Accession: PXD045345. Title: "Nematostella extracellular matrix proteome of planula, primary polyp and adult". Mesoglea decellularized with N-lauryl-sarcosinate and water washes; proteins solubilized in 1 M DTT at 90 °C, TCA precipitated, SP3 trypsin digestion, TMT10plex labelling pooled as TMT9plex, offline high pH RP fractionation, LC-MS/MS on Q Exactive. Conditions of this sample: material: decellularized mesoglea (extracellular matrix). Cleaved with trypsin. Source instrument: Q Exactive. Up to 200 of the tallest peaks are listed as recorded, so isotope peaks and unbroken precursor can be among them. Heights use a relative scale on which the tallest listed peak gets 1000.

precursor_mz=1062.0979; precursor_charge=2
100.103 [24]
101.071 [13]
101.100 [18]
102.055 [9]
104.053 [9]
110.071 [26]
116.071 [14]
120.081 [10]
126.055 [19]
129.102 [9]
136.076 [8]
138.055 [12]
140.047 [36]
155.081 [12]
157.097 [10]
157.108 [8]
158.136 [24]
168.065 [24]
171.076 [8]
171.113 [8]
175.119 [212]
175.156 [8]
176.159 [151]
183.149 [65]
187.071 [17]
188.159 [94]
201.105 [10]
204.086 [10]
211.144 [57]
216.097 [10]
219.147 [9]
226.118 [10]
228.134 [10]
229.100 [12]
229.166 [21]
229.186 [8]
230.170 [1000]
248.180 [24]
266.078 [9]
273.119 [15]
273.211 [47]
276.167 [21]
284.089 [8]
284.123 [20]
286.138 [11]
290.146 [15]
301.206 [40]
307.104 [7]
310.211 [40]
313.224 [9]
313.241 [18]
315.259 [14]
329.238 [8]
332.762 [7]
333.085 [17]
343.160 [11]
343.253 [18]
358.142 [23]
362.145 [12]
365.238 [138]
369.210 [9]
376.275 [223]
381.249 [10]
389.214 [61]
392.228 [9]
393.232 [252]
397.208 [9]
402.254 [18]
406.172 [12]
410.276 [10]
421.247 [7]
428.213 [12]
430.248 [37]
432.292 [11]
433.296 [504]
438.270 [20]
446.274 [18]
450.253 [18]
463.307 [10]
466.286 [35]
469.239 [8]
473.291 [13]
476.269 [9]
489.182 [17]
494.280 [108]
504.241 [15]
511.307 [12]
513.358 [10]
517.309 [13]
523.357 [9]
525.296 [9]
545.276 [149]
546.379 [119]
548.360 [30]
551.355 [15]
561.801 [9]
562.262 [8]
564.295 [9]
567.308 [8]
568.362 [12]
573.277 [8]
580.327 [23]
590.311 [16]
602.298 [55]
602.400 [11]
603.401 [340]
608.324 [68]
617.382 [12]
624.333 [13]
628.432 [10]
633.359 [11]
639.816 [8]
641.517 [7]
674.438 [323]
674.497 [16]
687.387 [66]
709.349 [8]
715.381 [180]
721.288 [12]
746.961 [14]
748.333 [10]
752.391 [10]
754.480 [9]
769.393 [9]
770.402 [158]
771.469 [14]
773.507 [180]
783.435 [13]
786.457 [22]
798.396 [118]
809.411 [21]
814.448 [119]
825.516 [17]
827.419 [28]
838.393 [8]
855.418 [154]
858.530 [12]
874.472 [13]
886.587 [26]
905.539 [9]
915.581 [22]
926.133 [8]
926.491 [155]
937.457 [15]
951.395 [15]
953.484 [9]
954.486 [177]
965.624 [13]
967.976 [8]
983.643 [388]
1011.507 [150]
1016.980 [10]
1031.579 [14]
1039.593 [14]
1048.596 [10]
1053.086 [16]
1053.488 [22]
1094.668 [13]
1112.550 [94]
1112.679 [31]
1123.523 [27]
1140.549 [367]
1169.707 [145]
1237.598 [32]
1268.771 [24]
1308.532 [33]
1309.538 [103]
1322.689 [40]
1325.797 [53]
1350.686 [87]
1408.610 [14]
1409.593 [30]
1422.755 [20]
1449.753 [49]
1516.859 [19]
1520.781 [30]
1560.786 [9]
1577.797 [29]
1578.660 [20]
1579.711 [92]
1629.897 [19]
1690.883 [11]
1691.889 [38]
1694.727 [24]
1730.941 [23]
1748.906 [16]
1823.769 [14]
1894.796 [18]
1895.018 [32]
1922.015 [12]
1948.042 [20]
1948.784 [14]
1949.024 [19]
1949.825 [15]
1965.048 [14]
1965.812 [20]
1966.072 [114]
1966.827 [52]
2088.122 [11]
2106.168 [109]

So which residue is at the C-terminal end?
Lysine (K).

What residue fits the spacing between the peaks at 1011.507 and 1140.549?
That is a gap of 129.042, so it matches glutamate (E) (residue mass 129.043).

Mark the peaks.
376.28 y(1), 433.30 y(2), 546.38 y(3), 603.40 y(4), 674.44 y(5), 773.51 y(6), 886.59 y(7), 983.64 y(8), 1112.68 y(9), 1169.71 y(10), 1268.77 y(11), 1325.80 y(12), 393.23 b(1), 494.28 b(2), 608.32 b(3), 798.40 b(4), 855.42 b(5), 954.49 b(6), 1011.51 b(7), 1140.55 b(8), 1237.60 b(9), 1350.69 b(10), 1449.75 b(11), 1520.78 b(12), 1690.88 b(14), 1094.67 y(9)-H2O, 476.27 b(2)-H2O, 590.31 b(3)-H2O, 838.39 b(5)-NH3, 937.46 b(6)-NH3, 1123.52 b(8)-NH3, 1560.79 b(13)-NH3, 365.24 a(1), 466.29 a(2), 580.33 a(3), 770.40 a(4), 827.42 a(5), 926.49 a(6), 1112.55 a(8), 1322.69 a(10), 1053.09 parent-H2O++, 129.10 int GV-CO, 157.10 int GV, 171.11 int VA, 183.15 int PI-CO, 187.07 int GE, 211.14 int PI, 216.10 int TN, 228.13 int VAG, 284.12 int GEP, 286.14 int VGE, 310.21 int PIV, 343.16 int GVGE, 362.15 int NW(kyn)G, 381.25 int PIVA, 397.21 int GEPI, 406.17 int TNW(kyn), 438.27 int PIVAG, 551.36 int PIVAGI, 102.06 imm. E, 136.08 imm. Y, 230.17 intact tag

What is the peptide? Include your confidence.
(tmt)-YTNW(kyn)GVGEPIVAGIGK(tmt)
Est. probability: 90%

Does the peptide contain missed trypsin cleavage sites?
It has none.

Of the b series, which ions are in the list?
b1, b2, b3, b4, b5, b6, b7, b8, b9, b10, b11, b12 and b14.